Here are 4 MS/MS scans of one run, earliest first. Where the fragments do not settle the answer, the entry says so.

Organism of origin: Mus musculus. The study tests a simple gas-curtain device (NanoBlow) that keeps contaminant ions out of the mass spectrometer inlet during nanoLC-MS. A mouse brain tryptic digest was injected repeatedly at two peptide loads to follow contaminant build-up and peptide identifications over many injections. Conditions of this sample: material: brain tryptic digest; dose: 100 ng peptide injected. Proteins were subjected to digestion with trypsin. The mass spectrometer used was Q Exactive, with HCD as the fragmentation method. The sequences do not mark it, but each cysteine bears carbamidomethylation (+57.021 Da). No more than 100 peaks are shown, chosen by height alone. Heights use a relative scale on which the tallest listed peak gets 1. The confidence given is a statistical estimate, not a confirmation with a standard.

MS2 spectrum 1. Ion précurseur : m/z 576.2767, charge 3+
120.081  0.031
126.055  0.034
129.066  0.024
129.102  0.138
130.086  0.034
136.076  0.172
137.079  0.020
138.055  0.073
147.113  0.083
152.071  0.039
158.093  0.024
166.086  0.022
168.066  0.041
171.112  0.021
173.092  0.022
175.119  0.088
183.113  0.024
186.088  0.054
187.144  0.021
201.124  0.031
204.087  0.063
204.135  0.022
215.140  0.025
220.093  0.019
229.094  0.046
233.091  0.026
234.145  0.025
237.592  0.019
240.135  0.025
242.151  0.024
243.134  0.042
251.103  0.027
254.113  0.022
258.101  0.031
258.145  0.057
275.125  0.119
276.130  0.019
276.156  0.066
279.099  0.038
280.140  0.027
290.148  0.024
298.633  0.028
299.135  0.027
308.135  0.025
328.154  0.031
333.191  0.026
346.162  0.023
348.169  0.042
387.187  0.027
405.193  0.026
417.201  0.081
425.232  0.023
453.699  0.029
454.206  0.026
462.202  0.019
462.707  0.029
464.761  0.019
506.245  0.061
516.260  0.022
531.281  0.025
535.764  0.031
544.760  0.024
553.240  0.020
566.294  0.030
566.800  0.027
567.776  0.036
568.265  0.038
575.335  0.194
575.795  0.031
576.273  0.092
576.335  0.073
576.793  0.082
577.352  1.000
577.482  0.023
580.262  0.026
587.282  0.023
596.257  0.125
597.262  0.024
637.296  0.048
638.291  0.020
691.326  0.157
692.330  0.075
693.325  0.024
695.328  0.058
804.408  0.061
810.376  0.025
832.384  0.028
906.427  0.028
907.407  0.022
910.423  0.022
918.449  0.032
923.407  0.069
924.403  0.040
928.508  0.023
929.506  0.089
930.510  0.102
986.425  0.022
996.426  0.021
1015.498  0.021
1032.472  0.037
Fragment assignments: -
Proposed peptide: no reliable match

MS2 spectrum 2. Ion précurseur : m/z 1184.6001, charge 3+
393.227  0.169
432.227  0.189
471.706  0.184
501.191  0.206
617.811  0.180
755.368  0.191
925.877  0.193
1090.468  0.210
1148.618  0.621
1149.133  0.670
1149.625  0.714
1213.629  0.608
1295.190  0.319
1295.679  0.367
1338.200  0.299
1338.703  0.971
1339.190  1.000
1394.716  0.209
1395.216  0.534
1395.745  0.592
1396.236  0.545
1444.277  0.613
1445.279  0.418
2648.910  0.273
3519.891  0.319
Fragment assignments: 432.227 y4, 1148.618 y20^2, 1338.200 y23^2, 1394.716 y24^2, 1444.277 y25^2, 501.191 b5, 1338.703 y23^2 13C, 1395.216 y24^2 13C
Proposed peptide: GGQEEYVLSYEPVNQQEVNYTRPVIILGPMK isolated at M+1 0.30

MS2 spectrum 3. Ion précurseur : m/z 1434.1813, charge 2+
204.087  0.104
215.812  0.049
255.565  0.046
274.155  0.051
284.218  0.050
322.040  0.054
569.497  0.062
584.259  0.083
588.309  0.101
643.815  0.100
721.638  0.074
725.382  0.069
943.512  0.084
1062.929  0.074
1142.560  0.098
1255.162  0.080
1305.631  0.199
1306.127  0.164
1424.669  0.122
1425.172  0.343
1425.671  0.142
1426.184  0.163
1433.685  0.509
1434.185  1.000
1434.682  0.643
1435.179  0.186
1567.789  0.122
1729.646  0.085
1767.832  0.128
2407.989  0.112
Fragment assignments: 588.309 y6, 943.512 y9, 1567.789 y14, 1767.832 y16, 1305.631 y23^2, 1425.172 precursor-H2O^2, 584.259 internal PLDEE, 1306.127 y23^2 13C, 1425.671 precursor-H2O^2 13C, 1426.184 precursor-H2O^2 13C2
Proposed peptide: EQPLDEEMKEAFQ(+0.98)NAYLELGGLGER 0.25; or EQPLDEEMKEAFQN(+0.98)AYLELGGLGER 0.25
Too few site-determining ions to place the modification firmly.

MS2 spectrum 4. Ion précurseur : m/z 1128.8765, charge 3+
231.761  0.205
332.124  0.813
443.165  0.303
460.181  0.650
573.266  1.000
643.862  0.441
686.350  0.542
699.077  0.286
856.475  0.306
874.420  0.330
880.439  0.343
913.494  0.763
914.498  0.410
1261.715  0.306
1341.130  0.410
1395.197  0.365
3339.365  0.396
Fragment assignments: 460.181 b4, 573.266 b5, 686.350 b6, 1341.130 y23-NH3^2
Proposed peptide: IEGCIIGFDEYMN(+0.98)LVLDDAEEIHSKTKSR isolated at M+1 0.40; or IEGCIIGFDEYMNLVLDDAEEIHSKTKSR isolated at M+2 0.20
A deamidated peptide is hard to tell from a heavier isotope of the unmodified one.